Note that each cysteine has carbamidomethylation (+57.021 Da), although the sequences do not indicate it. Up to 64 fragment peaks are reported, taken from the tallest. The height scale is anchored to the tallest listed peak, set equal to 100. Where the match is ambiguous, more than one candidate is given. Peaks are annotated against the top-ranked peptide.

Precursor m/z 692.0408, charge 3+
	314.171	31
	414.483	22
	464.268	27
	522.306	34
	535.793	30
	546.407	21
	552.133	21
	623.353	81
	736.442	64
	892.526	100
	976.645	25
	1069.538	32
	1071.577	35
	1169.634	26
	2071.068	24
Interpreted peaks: y4 = 522.306, y5 = 623.353, y6 = 736.442, y8 = 892.526, b3 = 314.171
Plausible peptides:
1) ALELEPDAETLGVLTALYR, 90%
Chemical formula: C93H152N22O31; Theoretical neutral mass: 2073.0994 Da; Precursor mass error: +0.6 ppm; Explained intensity: 54%; Protein match: Adventurous gliding motility protein AgmK (agmK, Q1D2V1); Position in protein: 2697-2715; Observed mass: 2073.101 Da; Residues whose order the peaks leave open: A1-E3, L4-L11, G12-V13, A16-R19

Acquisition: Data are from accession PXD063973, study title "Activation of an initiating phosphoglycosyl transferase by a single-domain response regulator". The sample comes from Myxococcus xanthus DK 1622. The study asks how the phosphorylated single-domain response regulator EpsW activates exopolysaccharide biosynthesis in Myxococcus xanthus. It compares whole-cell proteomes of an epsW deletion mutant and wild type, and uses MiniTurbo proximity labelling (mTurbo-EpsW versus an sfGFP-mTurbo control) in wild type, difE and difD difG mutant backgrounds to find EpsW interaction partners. Recorded for this sample: strain: DK1622 background; material: cells. Peptides were produced with trypsin as the protease. Spectra were recorded on Orbitrap Exploris 480 using HCD fragmentation.